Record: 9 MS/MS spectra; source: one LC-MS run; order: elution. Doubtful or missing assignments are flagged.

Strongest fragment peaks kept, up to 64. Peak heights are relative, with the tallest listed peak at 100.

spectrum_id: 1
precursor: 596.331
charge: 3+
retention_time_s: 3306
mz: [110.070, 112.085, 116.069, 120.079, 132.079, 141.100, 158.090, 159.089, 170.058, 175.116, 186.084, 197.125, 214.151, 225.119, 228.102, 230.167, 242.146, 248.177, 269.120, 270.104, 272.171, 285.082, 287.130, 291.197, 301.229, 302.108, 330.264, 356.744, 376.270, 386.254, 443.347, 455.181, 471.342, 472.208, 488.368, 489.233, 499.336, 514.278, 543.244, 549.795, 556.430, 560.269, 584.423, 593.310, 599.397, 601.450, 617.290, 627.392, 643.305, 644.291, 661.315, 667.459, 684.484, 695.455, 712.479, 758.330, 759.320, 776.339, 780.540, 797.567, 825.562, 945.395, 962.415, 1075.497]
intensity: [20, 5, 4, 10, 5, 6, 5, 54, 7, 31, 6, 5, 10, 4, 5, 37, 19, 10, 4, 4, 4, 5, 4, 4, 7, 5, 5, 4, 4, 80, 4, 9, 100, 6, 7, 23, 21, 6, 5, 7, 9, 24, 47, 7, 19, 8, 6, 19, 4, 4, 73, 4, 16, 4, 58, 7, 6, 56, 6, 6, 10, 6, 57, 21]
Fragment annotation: 112.085 (imm. R-NH3), 158.090 (y1-NH3), 159.089 (imm. W), 175.116 (y1), 186.084 (int. GQ), 214.151 (int. LQ-CO), 230.167 (cleaved tag), 242.146 (int. LQ), 287.130 (y2-NH3), 302.108 (int. WD), 356.744 (b4++), 443.347 (a2), 471.342 (b2), 472.208 (y4-NH3), 489.233 (y4), 543.244 (y5-NH3), 556.430 (a3), 560.269 (y5), 584.423 (b3), 599.397 (int. K[TMT6plex]LQ), 643.305 (y6-H2O), 644.291 (y6-NH3), 661.315 (y6), 684.484 (a4), 695.455 (b4-NH3), 712.479 (b4), 758.330 (y7-H2O), 759.320 (y7-NH3), 776.339 (y7), 797.567 (a5), 825.562 (b5), 945.395 (y8-NH3), 962.415 (y8), 1075.497 (y9)
Likeliest peptide: IK[TMT6plex]LQIWDTAGQER (85%); alternatively IK[TMT6plex]IQLWDTAGQER (5%); alternatively IK[TMT6plex]LQLWDTAGQER (5%)
I/L variants: identical fragment masses.
Bonds covered: 9 of 12

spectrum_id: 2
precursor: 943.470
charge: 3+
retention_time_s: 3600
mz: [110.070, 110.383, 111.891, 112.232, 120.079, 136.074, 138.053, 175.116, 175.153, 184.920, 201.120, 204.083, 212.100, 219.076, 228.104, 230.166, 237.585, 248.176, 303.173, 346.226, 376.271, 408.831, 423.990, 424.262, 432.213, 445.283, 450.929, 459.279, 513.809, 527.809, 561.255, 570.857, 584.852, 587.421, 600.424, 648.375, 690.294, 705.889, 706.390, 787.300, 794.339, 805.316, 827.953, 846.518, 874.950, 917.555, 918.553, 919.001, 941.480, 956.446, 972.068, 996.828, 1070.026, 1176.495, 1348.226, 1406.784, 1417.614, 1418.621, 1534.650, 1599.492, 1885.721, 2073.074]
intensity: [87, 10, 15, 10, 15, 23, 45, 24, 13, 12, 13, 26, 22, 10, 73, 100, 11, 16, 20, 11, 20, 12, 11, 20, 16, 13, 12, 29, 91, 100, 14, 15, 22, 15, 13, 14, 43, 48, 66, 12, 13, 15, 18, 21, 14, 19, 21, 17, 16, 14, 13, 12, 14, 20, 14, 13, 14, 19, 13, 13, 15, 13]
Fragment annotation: 110.070 (imm. H), 175.116 (y1), 230.166 (cleaved tag), 303.173 (y3), 432.213 (y4), 459.279 (b4++), 527.809 (b5++), 561.255 (y5), 587.421 (b1), 648.375 (b7++), 690.294 (y6), 705.889 (b8++), 706.390 (b8++ M+1), 805.316 (y7), 846.518 (b3), 917.555 (b4), 918.553 (b4 M+1), 1417.614 (y12), 1418.621 (y12 M+1)
Likeliest peptide: [TMT6plex]-K[TMT6plex]MQAHIQDLEEQLDEEEGAR picked at isotope +1 (98%)
Bonds covered: 12 of 19

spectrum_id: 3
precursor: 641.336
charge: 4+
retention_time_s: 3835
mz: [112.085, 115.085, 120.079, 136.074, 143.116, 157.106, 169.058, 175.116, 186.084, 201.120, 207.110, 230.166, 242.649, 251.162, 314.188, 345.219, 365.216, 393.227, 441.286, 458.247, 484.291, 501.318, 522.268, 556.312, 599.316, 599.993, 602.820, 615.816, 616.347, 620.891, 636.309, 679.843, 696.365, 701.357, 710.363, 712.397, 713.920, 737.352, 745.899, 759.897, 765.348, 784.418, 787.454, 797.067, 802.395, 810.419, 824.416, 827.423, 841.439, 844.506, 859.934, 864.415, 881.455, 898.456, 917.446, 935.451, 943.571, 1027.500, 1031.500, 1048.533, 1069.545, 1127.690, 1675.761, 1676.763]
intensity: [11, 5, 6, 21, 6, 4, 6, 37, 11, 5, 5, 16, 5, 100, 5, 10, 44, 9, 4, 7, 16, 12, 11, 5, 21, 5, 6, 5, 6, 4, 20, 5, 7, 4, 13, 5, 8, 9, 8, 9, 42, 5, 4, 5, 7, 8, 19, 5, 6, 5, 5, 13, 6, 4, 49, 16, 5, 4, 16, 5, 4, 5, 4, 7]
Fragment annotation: 112.085 (imm. R-NH3), 136.074 (imm. Y), 157.106 (y1-H2O), 175.116 (y1), 230.166 (cleaved tag), 242.649 (y4-NH3++), 251.162 (y4++), 314.188 (y2-NH3), 365.216 (y6++), 393.227 (b1), 458.247 (y8++), 484.291 (y4-NH3), 501.318 (y4), 522.268 (b2), 599.316 (y5-NH3), 599.993 (y16+++), 602.820 (b8++), 615.816 (y11++), 616.347 (y5), 636.309 (b3), 679.843 (y12++), 701.357 (b10-H2O++), 710.363 (b10++), 712.397 (y6-NH3), 737.352 (a4), 759.897 (b11++), 765.348 (b4), 824.416 (b12++), 827.423 (y7-NH3), 841.439 (y15-NH3++), 859.934 (b13++), 864.415 (b5), 898.456 (y8-NH3), 917.446 (b14++), 935.451 (b6), 1027.500 (y9-NH3), 1031.500 (b16++), 1048.533 (b7)
Likeliest peptide: [TMT6plex]-YENEVALRQSVEADIN[Deamidated]GLRR (99%)
Bonds covered: 17 of 19

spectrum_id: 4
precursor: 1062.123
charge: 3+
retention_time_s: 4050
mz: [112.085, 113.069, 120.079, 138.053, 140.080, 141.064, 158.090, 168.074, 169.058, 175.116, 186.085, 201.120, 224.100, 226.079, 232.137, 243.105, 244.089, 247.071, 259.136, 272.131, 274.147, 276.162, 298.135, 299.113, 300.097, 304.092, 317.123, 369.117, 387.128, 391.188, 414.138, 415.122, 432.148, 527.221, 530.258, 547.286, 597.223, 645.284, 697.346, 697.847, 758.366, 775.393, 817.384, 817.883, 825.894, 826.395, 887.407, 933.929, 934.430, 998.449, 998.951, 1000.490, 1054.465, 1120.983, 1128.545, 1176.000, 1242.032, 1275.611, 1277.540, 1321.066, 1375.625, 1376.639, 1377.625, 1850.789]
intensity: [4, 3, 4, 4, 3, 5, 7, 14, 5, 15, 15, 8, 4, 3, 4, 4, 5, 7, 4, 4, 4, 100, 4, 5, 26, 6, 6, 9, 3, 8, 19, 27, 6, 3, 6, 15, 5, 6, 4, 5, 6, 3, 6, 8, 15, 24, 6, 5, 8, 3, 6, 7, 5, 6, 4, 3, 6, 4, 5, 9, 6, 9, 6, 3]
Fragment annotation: 112.085 (imm. R-NH3), 120.079 (imm. F), 158.090 (a2), 168.074 (b2-H2O), 169.058 (b2-NH3), 175.116 (y1), 186.085 (b2), 201.120 (int. LS), 243.105 (int. NQ), 244.089 (int. QD), 247.071 (int. MD), 259.136 (y2-NH3), 272.131 (int. DR), 274.147 (y4++), 276.162 (y2), 299.113 (b3-H2O), 300.097 (b3-NH3), 304.092 (int. GMD), 317.123 (b3), 391.188 (y3), 414.138 (b4-H2O), 415.122 (b4-NH3), 432.148 (b4), 527.221 (b5-H2O), 530.258 (y4-NH3), 547.286 (y4), 645.284 (y5-NH3), 697.346 (y11++), 697.847 (y11++ M+1), 758.366 (y6-NH3), 775.393 (y6), 817.384 (y13-NH3++), 817.883 (y13-NH3++ M+1), 825.894 (y13++), 826.395 (y13++ M+1), 887.407 (y7-NH3), 933.929 (y15++), 934.430 (y15++ M+1), 998.449 (y16++), 998.951 (y16++ M+1), 1000.490 (y8-NH3), 1054.465 (y17-NH3++), 1128.545 (y9-NH3), 1176.000 (y19-NH3++), 1275.611 (y10-NH3)
Likeliest peptide: QGMDLSANQDEETDQETFQLEIDRDTR (90%)
Bonds covered: 12 of 26

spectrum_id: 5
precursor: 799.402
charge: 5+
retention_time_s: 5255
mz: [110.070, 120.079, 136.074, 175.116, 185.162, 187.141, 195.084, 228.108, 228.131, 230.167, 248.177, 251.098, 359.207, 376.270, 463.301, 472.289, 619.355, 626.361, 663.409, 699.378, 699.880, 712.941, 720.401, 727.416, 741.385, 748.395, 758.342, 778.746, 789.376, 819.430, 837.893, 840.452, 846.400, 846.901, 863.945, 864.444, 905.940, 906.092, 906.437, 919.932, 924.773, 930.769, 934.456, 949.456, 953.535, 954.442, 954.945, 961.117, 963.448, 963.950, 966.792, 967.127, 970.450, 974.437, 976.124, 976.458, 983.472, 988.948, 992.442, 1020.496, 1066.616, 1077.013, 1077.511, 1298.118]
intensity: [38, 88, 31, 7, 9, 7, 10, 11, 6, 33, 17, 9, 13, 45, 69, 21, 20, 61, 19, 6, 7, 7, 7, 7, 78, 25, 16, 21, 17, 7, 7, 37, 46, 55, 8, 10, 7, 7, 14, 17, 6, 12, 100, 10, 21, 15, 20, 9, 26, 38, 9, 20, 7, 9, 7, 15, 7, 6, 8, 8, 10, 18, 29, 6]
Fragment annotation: 110.070 (imm. H), 120.079 (imm. F), 136.074 (imm. Y), 195.084 (int. HG), 228.131 (int. LN), 230.167 (cleaved tag), 251.098 (int. YS), 359.207 (b1), 376.270 (y1), 463.301 (y2), 472.289 (b2), 619.355 (b3), 626.361 (y3), 699.378 (y10++), 699.880 (y10++ M+1), 720.401 (a4), 741.385 (y4), 748.395 (b4), 758.342 (int. PERFNN), 789.376 (b11++), 819.430 (b5), 837.893 (b12-NH3++), 840.452 (y5), 846.400 (b12++), 846.901 (b12++ M+1), 863.945 (y13++), 864.444 (y13++ M+1), 919.932 (b13++), 934.456 (b6), 953.535 (y6), 954.442 (b14-H2O++), 954.945 (b14-NH3++), 963.448 (b14++), 963.950 (b14++ M+1), 976.124 (b23+++), 976.458 (b23+++ M+1), 1066.616 (y7), 1077.013 (b16++), 1077.511 (b16++ M+1), 1298.118 (b20++)
Likeliest peptide: [TMT6plex]-ELFEADPERFNNFSLNLNTNHGHILVDYSK[TMT6plex] picked at isotope +1 (95%)
Bonds covered: 20 of 29

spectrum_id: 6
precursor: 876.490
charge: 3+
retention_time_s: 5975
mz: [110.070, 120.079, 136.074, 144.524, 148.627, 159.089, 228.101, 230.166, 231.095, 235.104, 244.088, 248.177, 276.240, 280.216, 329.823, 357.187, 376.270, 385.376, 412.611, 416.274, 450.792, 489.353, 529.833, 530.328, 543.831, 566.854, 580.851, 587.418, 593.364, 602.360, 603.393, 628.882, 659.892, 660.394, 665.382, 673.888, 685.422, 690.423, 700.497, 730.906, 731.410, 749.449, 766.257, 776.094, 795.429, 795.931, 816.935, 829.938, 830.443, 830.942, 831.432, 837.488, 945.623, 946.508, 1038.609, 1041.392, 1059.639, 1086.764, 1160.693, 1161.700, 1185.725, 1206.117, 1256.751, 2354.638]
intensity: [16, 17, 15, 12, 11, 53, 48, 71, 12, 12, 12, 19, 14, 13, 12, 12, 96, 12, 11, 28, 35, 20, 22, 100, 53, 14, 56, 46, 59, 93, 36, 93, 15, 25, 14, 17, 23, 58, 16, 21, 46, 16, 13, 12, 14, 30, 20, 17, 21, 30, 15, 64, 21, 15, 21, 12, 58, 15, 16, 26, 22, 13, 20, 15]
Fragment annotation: 120.079 (imm. F), 159.089 (imm. W), 230.166 (cleaved tag), 376.270 (y1), 416.274 (b3++), 489.353 (y2), 530.328 (b5++), 580.851 (b6++), 587.418 (b1), 603.393 (y3), 673.888 (b7++), 690.423 (y4), 700.497 (b2), 730.906 (b8++), 731.410 (b8++ M+1), 795.429 (b9++), 795.931 (b9++ M+1), 829.938 (b10-H2O++), 830.443 (b10-H2O++ M+1), 830.942 (b10-H2O++ M+2), 837.488 (y5), 1059.639 (b5), 1160.693 (b6), 1161.700 (b6 M+1)
Likeliest peptide: [TMT6plex]-K[TMT6plex]LMLDTWNESIFSNIK[TMT6plex] picked at isotope +1 (99%)
Bonds covered: 13 of 15

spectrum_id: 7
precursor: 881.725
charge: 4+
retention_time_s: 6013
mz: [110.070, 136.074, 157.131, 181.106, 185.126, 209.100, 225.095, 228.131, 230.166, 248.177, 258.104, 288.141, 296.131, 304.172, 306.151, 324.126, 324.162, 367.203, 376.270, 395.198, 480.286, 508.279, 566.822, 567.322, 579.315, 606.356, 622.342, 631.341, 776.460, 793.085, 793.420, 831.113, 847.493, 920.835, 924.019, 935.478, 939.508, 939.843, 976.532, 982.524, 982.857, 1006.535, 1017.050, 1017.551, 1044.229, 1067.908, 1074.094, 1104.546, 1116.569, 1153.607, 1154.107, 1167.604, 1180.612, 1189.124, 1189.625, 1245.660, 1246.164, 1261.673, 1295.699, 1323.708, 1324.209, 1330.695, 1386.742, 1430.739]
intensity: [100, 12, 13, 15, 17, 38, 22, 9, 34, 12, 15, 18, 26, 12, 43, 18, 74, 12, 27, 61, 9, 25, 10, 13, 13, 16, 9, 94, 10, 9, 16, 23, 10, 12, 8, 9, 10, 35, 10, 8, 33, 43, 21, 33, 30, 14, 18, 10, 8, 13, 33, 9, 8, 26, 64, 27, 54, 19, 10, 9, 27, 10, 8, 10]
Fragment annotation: 110.070 (imm. H), 157.131 (int. AL-CO), 181.106 (int. HA-CO), 185.126 (int. AL), 209.100 (int. HA), 225.095 (int. SH), 228.131 (int. GLG), 230.166 (cleaved tag), 258.104 (int. AEG), 296.131 (int. SHA), 306.151 (b3-H2O), 324.162 (b3), 367.203 (a4), 376.270 (y1), 395.198 (b4), 480.286 (a5), 508.279 (b5), 566.822 (y8++), 567.322 (y8++ M+1), 579.315 (b6), 606.356 (y3), 622.342 (y9-H2O++), 631.341 (y9++), 776.460 (y5), 793.085 (y17+++), 793.420 (y17+++ M+1), 847.493 (y6), 924.019 (y12++), 935.478 (b10), 939.508 (y22+++), 976.532 (y7), 982.524 (y23+++), 1017.050 (y14++), 1017.551 (y14++ M+1), 1153.607 (y16++), 1154.107 (y16++ M+1), 1180.612 (y17-NH3++), 1189.124 (y17++), 1189.625 (y17++ M+1), 1245.660 (y18++), 1246.164 (y18++ M+1), 1261.673 (y9), 1323.708 (y20++), 1324.209 (y20++ M+1)
Likeliest peptide: VSHALAEGLGVIAC[Carbamidomethyl]IGEK[TMT6plex]LDEREAGITEK[TMT6plex] (99%)
Bonds covered: 19 of 28

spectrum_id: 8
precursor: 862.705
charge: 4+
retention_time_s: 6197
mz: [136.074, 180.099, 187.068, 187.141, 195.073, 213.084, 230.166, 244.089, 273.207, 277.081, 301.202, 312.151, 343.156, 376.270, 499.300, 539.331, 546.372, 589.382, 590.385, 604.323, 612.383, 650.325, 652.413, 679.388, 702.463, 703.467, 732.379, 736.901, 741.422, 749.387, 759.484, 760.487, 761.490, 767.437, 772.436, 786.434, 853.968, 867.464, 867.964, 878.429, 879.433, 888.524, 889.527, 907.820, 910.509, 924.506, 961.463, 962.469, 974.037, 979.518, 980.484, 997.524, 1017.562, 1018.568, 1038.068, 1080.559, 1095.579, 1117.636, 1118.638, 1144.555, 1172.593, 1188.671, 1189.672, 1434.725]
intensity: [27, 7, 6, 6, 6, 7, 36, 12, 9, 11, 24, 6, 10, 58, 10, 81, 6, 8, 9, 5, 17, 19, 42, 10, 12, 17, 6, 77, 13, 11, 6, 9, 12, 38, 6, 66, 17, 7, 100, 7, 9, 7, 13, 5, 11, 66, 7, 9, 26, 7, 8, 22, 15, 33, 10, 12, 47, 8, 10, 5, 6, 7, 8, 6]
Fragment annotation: 136.074 (imm. Y), 230.166 (cleaved tag), 244.089 (int. QD), 273.207 (a1), 277.081 (int. M[Oxidation]E), 301.202 (b1), 343.156 (int. VQD), 376.270 (y1), 499.300 (b3), 539.331 (y2), 604.323 (int. MK[TMT6plex]D), 612.383 (b4), 652.413 (y3), 679.388 (b8++), 732.379 (int. QMK[TMT6plex]D), 736.901 (b9++), 741.422 (b5), 767.437 (y4), 786.434 (b10++), 867.964 (b11++), 924.506 (b12++), 974.037 (b13++), 979.518 (y6-H2O), 997.524 (y6), 1038.068 (b14++), 1080.559 (y7-CH4SO), 1095.579 (b15++), 1144.555 (y7)
Likeliest peptide: [TMT6plex]-APTIEQMK[TMT6plex]DVYIVQDLM[Oxidation]ETDLYK[TMT6plex] picked at isotope +1 (99%)
Bonds covered: 18 of 22

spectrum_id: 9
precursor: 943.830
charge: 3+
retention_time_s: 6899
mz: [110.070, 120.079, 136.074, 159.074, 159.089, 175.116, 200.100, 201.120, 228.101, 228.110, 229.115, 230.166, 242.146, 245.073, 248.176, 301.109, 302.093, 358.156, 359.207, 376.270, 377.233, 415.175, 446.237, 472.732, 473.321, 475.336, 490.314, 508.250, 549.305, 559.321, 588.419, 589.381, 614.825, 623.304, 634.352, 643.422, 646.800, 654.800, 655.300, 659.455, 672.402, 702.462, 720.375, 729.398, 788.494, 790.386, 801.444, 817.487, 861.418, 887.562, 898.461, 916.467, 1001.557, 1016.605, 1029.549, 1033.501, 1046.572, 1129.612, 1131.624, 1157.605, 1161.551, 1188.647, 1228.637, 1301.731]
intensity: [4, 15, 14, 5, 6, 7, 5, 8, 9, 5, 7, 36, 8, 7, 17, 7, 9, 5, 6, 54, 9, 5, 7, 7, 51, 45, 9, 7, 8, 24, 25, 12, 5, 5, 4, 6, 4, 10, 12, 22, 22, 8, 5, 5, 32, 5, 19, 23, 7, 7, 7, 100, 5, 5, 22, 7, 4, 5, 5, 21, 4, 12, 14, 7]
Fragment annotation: 200.100 (int. QA), 201.120 (int. SL), 229.115 (int. DI), 230.166 (cleaved tag), 242.146 (int. IQ), 245.073 (int. ED), 301.109 (int. ANN[Deamidated]), 302.093 (int. GDE), 358.156 (int. LED), 359.207 (b1), 376.270 (y1), 415.175 (int. LGDE), 446.237 (b2), 475.336 (y2), 559.321 (b3), 588.419 (y3), 659.455 (y4), 672.402 (b4), 788.494 (y5), 801.444 (b5), 887.562 (y6), 898.461 (b6-H2O), 916.467 (b6), 1001.557 (a7), 1016.605 (y7), 1029.549 (b7), 1129.612 (a8), 1131.624 (y8), 1157.605 (b8), 1188.647 (y9), 1228.637 (b9), 1301.731 (y10)
Likeliest peptide: [TMT6plex]-ESLLEDIQANN[Deamidated]ALGDEVEAIVK[TMT6plex] (45%); alternatively [TMT6plex]-ESLLEDIQAN[Deamidated]NALGDEVEAIVK[TMT6plex] (35%); alternatively [TMT6plex]-ESLLEDIQANNALGDEVEAIVK[TMT6plex] picked at isotope +1 (5%)
A deamidated peptide is hard to tell from a heavier isotope of the unmodified one.

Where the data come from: Sample organism: Mus musculus. Recorded for this sample: run type: fraction series; material: striatum; mixed conditions: vehicle + L-dopa and sitagliptin + L-dopa; fraction: fraction 07. Protein digestion was performed with trypsin. Peptides were fragmented with HCD and the spectra were recorded on Orbitrap Exploris 240.